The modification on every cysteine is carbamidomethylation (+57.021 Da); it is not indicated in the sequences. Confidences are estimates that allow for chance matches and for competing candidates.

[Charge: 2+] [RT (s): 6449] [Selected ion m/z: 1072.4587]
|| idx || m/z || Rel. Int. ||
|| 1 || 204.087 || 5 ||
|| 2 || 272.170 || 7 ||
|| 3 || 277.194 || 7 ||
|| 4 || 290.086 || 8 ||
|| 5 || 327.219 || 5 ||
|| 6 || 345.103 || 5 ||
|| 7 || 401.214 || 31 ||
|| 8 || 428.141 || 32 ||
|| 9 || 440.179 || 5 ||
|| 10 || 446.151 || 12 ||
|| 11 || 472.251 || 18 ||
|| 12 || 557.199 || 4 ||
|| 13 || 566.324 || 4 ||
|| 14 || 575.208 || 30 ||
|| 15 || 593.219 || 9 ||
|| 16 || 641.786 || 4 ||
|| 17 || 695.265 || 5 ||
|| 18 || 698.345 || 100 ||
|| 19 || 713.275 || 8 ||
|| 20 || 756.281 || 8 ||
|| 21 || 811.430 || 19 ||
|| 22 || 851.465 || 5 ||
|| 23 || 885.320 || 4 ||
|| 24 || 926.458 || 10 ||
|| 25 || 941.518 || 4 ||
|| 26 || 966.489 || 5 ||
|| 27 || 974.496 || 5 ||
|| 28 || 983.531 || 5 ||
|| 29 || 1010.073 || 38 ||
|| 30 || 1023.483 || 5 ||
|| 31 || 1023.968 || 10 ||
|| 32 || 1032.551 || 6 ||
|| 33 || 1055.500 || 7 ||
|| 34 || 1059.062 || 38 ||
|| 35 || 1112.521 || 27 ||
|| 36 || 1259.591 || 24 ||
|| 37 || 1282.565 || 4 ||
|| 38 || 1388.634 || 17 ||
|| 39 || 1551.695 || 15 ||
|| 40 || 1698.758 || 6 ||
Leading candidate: [Carbamyl]-EDGTFYEFGEDIPEAPER
P(correct): 99%
Modifications: carbamylation on the N-terminus
Chemical formula: C94H130N22O36
Calculated monoisotopic mass: 2142.9018 Da
Precursor error: +0.5 ppm
Protein match: Asparagine--tRNA ligase, cytoplasmic (NARS1, O43776)
Protein's organism: Homo sapiens
Order not fixed by the main ion series: E1-G3, P13-E14, P16-R18
Marked peaks: 401.214 y3+; 472.251 y4+; 698.345 y6+; 811.430 y7+; 926.458 y8+; 1055.500 y9+; 1112.521 y10+; 1259.591 y11+; 1388.634 y12+; 1551.695 y13+; 1698.758 y14+; 345.103 b3+; 446.151 b4+; 593.219 b5+; 756.281 b6+; 885.320 b7+; 428.141 b4-H2O+; 575.208 b5-H2O+; 440.179 internal FYE

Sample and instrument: The sample derives from Homo sapiens. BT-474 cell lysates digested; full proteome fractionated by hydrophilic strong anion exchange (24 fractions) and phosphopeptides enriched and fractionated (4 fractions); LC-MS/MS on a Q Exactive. Sample conditions: strain: BT-474; material: cultured breast cancer cells; extract: phosphopeptide enrichment; fraction: 3. Enzyme used for proteolysis: trypsin. Fragmentation method: HCD.